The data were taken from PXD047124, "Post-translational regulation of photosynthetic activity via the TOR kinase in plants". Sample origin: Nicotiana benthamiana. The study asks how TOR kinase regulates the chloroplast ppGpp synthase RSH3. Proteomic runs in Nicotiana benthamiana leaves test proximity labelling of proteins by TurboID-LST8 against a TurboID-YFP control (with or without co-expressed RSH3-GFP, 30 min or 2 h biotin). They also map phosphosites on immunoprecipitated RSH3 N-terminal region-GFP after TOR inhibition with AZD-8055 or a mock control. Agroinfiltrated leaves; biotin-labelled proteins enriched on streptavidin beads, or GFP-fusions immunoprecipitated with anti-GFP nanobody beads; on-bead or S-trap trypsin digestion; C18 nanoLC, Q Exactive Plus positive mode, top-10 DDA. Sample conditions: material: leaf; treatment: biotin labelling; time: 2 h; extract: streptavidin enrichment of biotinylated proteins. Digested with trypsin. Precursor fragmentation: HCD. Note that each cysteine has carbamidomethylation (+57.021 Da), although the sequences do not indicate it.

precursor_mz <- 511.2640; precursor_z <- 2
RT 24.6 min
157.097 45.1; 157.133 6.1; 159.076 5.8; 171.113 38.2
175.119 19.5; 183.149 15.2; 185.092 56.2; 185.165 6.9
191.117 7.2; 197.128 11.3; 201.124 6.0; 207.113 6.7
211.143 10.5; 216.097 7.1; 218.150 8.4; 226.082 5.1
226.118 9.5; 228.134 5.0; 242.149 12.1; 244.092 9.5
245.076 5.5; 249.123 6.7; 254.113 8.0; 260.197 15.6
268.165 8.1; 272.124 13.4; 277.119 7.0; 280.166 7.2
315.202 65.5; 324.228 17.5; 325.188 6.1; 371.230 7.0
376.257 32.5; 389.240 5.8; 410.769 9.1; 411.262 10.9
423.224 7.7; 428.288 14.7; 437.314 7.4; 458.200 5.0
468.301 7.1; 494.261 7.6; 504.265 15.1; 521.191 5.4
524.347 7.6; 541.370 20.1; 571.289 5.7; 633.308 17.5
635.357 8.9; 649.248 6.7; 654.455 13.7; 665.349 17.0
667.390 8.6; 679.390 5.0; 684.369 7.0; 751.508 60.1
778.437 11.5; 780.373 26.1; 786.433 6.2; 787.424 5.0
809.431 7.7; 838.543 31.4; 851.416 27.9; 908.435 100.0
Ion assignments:
y2 +LK	260.197
y3 +E	389.240
y4 +D	504.265
y5 +E	633.308
y6 +F	780.373
y7 +A	851.416
y8 +G	908.435
b2 +IG	171.113
b3 +A	242.149
y3-H2O	371.230
int FEDE	521.191
Peptide matches:
#1 IGAFEDELK (99%)
Chemical formula: C46H72N10O16
Monoisotopic mass: 1020.5128 Da
Explained intensity: 28%
Bonds covered: 7 of 8
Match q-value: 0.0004
Residues the ladder does not order: L8-K9
Further peaks fit a co-eluting peptide: SPSPLLLPAK (2+, m/z 511.82): b2 185.092, y2 218.150, b3 272.124, y3 315.202, y4 428.288, y5 541.370, y6 654.455, y7 751.508, y8 838.543